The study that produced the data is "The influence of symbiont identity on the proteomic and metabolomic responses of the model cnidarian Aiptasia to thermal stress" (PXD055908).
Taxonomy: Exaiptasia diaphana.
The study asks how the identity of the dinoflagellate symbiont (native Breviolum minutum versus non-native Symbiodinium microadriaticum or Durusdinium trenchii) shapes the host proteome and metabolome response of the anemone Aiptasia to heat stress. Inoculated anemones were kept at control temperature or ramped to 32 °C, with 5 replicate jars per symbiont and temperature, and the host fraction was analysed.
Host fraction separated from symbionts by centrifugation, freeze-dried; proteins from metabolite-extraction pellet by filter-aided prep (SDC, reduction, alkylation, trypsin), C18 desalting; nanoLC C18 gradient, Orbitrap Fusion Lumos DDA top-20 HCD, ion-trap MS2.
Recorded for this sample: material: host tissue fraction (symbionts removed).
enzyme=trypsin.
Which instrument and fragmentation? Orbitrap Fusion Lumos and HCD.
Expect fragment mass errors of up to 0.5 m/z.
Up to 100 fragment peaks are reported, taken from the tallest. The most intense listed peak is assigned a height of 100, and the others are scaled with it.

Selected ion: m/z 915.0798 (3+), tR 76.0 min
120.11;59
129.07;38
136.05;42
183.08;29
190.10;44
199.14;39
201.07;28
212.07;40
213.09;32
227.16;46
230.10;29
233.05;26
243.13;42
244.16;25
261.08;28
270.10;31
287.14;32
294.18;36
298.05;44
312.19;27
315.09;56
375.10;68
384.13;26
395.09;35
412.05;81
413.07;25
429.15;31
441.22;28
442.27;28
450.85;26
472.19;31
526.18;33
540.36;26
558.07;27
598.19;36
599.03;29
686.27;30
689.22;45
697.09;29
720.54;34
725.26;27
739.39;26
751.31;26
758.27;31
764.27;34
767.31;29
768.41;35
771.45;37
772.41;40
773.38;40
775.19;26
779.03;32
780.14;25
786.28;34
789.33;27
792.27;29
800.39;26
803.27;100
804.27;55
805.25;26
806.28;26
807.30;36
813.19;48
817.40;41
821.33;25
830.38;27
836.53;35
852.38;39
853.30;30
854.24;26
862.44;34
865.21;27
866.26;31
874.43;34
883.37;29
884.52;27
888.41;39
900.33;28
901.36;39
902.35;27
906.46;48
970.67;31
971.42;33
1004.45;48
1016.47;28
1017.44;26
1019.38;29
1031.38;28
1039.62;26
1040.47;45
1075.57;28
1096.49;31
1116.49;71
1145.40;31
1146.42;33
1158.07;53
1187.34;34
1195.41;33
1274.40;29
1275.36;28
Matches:
#1 (+57.02)-C(+57.02)PNPYNPITVVDEGHETHGFNAAF - low, 40%
Neutral mass: 2742.218 Da
Interpreted peaks: 120.11 is Imm-F; 136.05 is Imm-Y; 190.10 is a1; 287.14 is a2; 315.09 is b2; 429.15 is b3; 450.85 is b7^2; 526.18 is b4; 689.22 is b5; 779.03 is b13^2; 803.27 is b6; 804.27 is b6+i; 807.30 is b14^2; 866.26 is y16^2; 883.37 is b7-17; 900.33 is b7; 971.42 is y18^2; 1158.07 is y21^2; 1187.34 is y11